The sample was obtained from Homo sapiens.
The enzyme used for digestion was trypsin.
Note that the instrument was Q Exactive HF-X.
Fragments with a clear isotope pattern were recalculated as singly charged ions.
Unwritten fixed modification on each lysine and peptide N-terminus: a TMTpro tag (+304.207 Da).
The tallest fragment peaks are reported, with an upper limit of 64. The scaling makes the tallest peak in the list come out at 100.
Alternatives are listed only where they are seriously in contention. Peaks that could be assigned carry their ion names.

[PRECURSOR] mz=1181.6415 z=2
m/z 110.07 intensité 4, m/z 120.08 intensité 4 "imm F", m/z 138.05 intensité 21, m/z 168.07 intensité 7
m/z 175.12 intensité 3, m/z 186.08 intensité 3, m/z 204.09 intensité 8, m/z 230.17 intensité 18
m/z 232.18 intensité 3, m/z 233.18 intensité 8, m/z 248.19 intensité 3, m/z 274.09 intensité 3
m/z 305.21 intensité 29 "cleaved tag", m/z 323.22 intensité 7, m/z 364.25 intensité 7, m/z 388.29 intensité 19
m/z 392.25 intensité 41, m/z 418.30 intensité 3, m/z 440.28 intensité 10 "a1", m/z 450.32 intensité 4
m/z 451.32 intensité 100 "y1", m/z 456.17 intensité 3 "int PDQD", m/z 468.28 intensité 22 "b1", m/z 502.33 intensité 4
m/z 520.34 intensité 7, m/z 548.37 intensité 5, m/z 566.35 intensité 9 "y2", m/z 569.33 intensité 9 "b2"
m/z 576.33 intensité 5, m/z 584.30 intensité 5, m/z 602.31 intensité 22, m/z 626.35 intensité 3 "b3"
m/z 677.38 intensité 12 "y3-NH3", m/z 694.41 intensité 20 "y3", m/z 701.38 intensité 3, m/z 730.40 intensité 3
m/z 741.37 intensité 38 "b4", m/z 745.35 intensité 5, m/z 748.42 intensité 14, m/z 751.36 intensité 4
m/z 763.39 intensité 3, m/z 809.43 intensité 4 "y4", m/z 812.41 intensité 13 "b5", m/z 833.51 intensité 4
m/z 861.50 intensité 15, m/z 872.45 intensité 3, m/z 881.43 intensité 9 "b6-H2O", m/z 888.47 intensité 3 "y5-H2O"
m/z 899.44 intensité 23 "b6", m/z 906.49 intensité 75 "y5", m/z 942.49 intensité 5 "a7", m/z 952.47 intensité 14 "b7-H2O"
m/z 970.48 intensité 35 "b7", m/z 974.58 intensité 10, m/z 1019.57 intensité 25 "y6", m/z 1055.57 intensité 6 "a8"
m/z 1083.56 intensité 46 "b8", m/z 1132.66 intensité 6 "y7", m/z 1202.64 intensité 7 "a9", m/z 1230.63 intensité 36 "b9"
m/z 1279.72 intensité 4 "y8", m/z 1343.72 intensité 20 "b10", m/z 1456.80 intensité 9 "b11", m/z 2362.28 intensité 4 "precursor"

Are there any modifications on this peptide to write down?
Yes, the peptide has deamidation on N4.

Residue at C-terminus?
That is lysine (K).

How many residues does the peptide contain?
Its length is 16 residues.

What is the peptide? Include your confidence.
YTGN(+0.98)ASALFILPDQDK
Conf.: near certain

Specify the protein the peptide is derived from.
Alpha-1-antichymotrypsin (SERPINA3, P01011), residues 268 to 283.

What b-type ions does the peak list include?
b1, b2, b3, b4, b5, b6, b7, b8, b9, b10 and b11.

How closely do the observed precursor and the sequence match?
Against the calculated m/z of 1181.6429, the error is -1.2 ppm.

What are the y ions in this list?
y1, y2, y3, y4, y5, y6, y7 and y8.